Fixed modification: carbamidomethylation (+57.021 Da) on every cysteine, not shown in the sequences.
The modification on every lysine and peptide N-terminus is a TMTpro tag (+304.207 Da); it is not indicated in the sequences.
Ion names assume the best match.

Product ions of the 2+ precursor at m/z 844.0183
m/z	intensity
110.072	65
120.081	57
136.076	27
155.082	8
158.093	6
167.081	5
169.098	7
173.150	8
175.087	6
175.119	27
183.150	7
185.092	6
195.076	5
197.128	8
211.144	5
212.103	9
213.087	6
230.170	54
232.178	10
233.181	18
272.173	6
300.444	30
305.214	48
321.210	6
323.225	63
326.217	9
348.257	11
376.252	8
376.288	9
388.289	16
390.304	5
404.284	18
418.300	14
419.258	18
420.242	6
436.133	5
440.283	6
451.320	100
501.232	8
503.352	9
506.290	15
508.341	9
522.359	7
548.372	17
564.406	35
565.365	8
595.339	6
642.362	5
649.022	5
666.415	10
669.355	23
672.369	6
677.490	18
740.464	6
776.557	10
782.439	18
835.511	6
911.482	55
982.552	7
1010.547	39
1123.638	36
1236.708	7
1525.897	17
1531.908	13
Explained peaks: 451.320 [y1] | 564.406 [y2] | 677.490 [y3] | 776.557 [y4] | 419.258 [b1] | 506.290 [b2] | 669.355 [b3] | 782.439 [b4] | 911.482 [b5] | 1010.547 [b6] | 1123.638 [b7] | 1236.708 [b8] | 982.552 [a6] | 835.511 [parent-NH3++] | 136.076 [imm Y] | 305.214 [cleaved tag]
Possible identities:
1. NSYLEVLLK 99%
Mods: only the fixed ones; Bonds covered: 8 of 8; Source protein: Protein disulfide-isomerase A6 (PDIA6, Q15084); Position in protein: 314-322; Species: Homo sapiens; Observed mass: 1686.022 Da; Residues the ladder does not order: none

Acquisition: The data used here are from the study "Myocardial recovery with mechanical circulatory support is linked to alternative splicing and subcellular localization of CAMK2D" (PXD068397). Sample species: Homo sapiens. The proteins underwent trypsin digestion. These spectra were measured on Q Exactive HF-X. The software merged each recognised isotope cluster into one peak at charge 1.